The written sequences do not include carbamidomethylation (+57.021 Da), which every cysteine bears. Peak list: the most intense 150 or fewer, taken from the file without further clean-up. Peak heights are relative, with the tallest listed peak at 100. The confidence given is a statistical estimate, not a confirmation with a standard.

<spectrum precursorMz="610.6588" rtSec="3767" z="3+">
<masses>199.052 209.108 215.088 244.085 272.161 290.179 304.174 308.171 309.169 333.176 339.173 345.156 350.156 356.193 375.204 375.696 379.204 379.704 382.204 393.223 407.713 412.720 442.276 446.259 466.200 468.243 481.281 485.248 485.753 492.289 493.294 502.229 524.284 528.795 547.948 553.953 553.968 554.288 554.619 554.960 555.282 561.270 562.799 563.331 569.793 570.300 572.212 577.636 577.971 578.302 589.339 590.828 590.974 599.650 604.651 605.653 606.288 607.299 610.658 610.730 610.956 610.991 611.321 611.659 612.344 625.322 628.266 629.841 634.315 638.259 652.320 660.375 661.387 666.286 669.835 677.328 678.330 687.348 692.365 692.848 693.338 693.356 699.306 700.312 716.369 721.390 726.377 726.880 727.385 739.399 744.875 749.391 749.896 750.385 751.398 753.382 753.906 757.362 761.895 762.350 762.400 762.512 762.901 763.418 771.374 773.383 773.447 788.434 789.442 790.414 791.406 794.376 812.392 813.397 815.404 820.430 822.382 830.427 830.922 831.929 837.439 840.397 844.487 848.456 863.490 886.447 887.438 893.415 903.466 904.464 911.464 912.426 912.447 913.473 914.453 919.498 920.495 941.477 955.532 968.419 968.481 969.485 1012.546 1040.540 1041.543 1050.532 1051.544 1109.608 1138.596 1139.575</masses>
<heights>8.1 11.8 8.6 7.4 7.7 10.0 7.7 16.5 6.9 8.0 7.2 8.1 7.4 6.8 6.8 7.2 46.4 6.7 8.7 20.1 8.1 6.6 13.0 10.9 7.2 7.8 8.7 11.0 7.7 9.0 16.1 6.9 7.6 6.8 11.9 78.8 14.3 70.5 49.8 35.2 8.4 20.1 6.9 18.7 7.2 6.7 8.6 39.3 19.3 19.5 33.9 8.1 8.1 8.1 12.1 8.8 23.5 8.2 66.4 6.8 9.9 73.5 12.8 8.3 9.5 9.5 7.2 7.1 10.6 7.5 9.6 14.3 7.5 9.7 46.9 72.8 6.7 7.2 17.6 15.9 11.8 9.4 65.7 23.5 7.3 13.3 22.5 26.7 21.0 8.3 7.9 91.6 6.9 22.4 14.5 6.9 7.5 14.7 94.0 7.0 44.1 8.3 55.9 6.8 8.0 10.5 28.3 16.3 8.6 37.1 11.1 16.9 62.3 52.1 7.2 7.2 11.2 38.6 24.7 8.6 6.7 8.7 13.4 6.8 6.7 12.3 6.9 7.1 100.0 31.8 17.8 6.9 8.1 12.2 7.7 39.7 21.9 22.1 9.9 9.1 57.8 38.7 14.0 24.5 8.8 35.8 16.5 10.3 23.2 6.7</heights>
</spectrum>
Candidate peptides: not identified
Precursor neutral mass: 1828.955 Da

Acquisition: Material from Homo sapiens was analysed. The sample: material: esophagogastric junction tissue. Protease for the digest: trypsin. The mass spectrometer used for acquisition was autoflex.